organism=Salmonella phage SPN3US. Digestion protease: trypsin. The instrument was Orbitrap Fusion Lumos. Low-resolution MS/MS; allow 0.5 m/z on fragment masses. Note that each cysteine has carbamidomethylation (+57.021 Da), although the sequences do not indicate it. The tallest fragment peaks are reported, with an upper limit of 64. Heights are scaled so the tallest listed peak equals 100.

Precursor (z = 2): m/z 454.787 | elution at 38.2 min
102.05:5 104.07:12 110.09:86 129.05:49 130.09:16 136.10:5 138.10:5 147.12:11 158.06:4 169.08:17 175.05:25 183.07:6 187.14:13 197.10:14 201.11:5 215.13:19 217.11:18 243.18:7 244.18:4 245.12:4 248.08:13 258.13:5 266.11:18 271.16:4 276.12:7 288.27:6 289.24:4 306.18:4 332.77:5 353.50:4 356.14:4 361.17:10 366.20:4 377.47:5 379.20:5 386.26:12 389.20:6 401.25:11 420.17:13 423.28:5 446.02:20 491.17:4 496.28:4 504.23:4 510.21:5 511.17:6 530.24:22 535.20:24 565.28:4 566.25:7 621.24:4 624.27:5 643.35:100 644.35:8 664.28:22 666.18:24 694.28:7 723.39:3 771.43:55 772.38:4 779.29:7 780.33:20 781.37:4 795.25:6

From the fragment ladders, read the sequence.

The neutral mass is 907.559 Da for the 2+ precursor at m/z 454.787.

y ions in order from the C-terminus, measured from water plus a proton (19.018):
y1 175.05: +156.03 = R
y2 288.27: +113.22 = L/I
y3 401.25: +112.98 = L/I
y4 530.24: +128.99 = E
y5 643.35: +113.11 = L/I
y6 771.43: +128.08 = K/Q
Last y ion to MH+: 137.14 = H

b series read N-terminus first; origin at a proton (1.007):
b2 266.11: +265.10 = a gap consistent with H + K/Q
b3 379.20: +113.09 = L/I
b5 621.24: +242.04 = a gap consistent with E + L/I, or K/Q + N
Mass difference, last b ion to MH+ minus H2O: 269.32 = a gap consistent with L/I + R

Peptide match HKIELLR; calc. mass 907.560 Da. Note that the steps do not separate L from I or K from Q.

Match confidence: 99%
Assigned peaks: 158.06: y1-NH3, 175.05: y1, 248.08: b2-H2O, 266.11: b2, 271.16: y2-NH3, 288.27: y2, 361.17: b3-H2O, 379.20: b3, 386.26: y6++, 401.25: y3, 446.02: precursor-H2O++, 491.17: b4-NH3, 530.24: y4, 621.24: b5, 643.35: y5, 644.35: y5 isotope, 771.43: y6, 772.38: y6 isotope